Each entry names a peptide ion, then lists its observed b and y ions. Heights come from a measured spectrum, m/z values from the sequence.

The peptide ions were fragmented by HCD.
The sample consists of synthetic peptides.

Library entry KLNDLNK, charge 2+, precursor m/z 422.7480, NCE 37
147.113	84	y1
261.156	100	y2
356.229	21	b3
374.240	37	y3
471.256	47	b4
489.267	21	y4
603.310	37	y5
698.383	16	b6

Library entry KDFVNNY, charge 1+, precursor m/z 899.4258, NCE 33
244.129	80	b2
296.124	26	y2
391.198	60	b3
410.167	18	y3
490.266	100	b4
604.309	35	b5
656.304	15	y5
718.352	39	b6

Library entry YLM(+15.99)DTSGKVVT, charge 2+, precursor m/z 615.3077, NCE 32
120.066	38	y1
219.134	65	y2
277.155	86	b2
424.190	40	b3
446.297	9	y4
456.710	17	b8(2+)
477.234	14	y9(2+)
503.319	22	y5
506.244	31	b9(2+)
533.776	17	y10(2+)
539.217	18	b4
555.779	6	b10(2+)
590.351	38	y6
640.265	23	b5
691.398	32	y7
727.297	8	b6
784.318	13	b7
806.425	74	y8
912.413	47	b8
953.461	100	y9
1011.482	69	b9
1066.545	8	y10
1110.550	6	b10

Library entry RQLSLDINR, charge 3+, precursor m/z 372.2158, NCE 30
175.119	31	y1
243.145	9	b4(2+)
285.167	52	b2
289.162	31	y2
398.251	36	b3
402.246	61	y3
485.283	63	b4
517.273	100	y4
598.367	8	b5
630.357	28	y5
713.394	14	b6
717.389	8	y6

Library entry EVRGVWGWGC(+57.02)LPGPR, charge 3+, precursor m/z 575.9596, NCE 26
175.119	2	y1
213.627	16	y4(2+)
229.118	2	b2
270.169	3	y5(2+)
329.193	5	y3
392.709	5	b7(2+)
426.246	100	y4
485.748	7	b8(2+)
514.259	12	b9(2+)
539.330	18	y5
541.309	13	b5
593.285	1	y10(2+)
594.274	6	b10(2+)
650.816	2	b11(2+)
699.361	25	y6
727.389	15	b6
749.380	3	y13(2+)
756.382	66	y7
784.410	40	b7
798.914	1	y14(2+)
942.461	7	y8
970.489	15	b8
999.483	7	y9
1027.511	8	b9
1187.542	10	b10
1300.625	4	b11